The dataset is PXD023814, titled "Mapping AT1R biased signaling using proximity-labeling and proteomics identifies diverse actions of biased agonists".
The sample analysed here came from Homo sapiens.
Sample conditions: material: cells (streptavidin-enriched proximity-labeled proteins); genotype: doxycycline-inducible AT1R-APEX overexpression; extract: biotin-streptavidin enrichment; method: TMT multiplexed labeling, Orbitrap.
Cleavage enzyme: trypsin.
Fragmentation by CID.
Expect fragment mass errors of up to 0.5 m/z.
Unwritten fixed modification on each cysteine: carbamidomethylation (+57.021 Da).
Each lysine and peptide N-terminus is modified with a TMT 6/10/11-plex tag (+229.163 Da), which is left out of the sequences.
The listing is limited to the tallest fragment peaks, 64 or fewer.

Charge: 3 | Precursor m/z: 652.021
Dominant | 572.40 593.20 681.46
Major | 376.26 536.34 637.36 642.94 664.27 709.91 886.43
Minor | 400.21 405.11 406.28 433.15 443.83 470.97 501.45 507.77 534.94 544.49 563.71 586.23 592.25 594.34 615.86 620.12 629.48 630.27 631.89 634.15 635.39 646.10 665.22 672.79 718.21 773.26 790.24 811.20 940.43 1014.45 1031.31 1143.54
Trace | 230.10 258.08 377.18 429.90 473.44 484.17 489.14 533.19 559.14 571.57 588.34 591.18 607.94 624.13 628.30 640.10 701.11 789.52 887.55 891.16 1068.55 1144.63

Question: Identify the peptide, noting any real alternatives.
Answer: AVTSANIQEFAGCK (confidence 0.99)

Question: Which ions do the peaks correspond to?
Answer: 376.26 -> y1, 377.18 -> y1 iso1, 400.21 -> b2, 443.83 -> b7²⁺, 507.77 -> b8²⁺, 534.94 -> y7²⁺, 536.34 -> y2, 572.40 -> b9²⁺, 588.34 -> b4, 591.18 -> y8²⁺, 593.20 -> y3, 594.34 -> y3 iso1, 664.27 -> y4, 665.22 -> y4 iso1, 681.46 -> b11²⁺, 709.91 -> b12²⁺, 773.26 -> b6, 811.20 -> y5, 886.43 -> b7, 887.55 -> b7 iso1, 940.43 -> y6, 1014.45 -> b8, 1068.55 -> y7, 1143.54 -> b9, 1144.63 -> b9 iso1

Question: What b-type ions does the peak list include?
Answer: b2, b4, b6, b7, b8, b9, b11 and b12.

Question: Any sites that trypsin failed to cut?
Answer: None were missed.

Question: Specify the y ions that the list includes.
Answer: y1, y2, y3, y4, y5, y6, y7 and y8.

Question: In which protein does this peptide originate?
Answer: Receptor tyrosine-protein kinase erbB-2 (ERBB2, P04626), residues 355 to 368.